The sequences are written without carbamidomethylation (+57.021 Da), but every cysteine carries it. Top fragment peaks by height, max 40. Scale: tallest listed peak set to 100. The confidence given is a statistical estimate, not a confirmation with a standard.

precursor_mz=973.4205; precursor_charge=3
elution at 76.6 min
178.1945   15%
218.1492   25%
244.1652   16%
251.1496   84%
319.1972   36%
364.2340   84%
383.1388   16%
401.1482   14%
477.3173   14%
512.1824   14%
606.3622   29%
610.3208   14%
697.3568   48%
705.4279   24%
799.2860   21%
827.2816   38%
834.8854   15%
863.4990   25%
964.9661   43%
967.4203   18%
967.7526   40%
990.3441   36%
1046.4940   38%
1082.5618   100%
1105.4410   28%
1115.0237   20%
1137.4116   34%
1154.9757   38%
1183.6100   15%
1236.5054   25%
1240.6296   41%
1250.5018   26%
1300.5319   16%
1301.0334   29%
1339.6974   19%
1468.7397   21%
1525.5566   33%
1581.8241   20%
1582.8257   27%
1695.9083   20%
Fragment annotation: 218.15 (y2), 319.20 (y3), 610.32 (y5), 697.36 (y12^2), 834.89 (y14^2), 964.97 (y16^2), 1046.49 (y17^2), 1115.02 (y18^2), 401.15 (b4), 827.28 (b7), 990.34 (b8), 1137.41 (b9), 1250.50 (b10), 1525.56 (b12), 1105.44 (b18^2), 1154.98 (b19^2), 1236.51 (b20^2), 1300.53 (b21^2), 383.14 (b4-H2O), 512.18 (b5-H2O), 799.29 (a7), 967.42 (precursor-H2O^3), 967.75 (precursor-NH3^3), 1301.03 (b21^2 13C)
Possible peptides:
  [Gln->pyro-Glu]-QMGTECHYFICDVGNREEVYQTAK - 99%
Chemical formula: C124H184N34O42S3
Mass error: -2.5 ppm
Explained intensity: 54%
Bonds covered: 12 of 23
Taxon: Homo sapiens
Observed mass: 2917.240 Da
Another precursor seems to contribute: LHIIEVGTPPTGNQPFPK, 2+, precursor 973.03. Ions: 244.17 (y2), 251.15 (b2), 364.23 (b3), 477.32 (b4), 606.36 (b5), 705.43 (b6), 863.50 (b8), 1082.56 (y10), 1183.61 (y11), 1240.63 (y12), 1339.70 (y13), 1468.74 (y14), 1581.82 (y15)

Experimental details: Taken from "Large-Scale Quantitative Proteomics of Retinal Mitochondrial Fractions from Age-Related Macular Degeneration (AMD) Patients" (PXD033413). Sample source (organism): Homo sapiens. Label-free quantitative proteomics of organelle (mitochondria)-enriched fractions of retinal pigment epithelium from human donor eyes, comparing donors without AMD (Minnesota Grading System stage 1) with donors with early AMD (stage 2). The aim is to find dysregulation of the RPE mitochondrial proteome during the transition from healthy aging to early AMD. Conditions of this sample: material: retinal pigment epithelium, organelle-enriched fraction; clinical group: early AMD (Minnesota Grading System stage 2). The digesting enzyme was trypsin. Instrument: Orbitrap Fusion Lumos.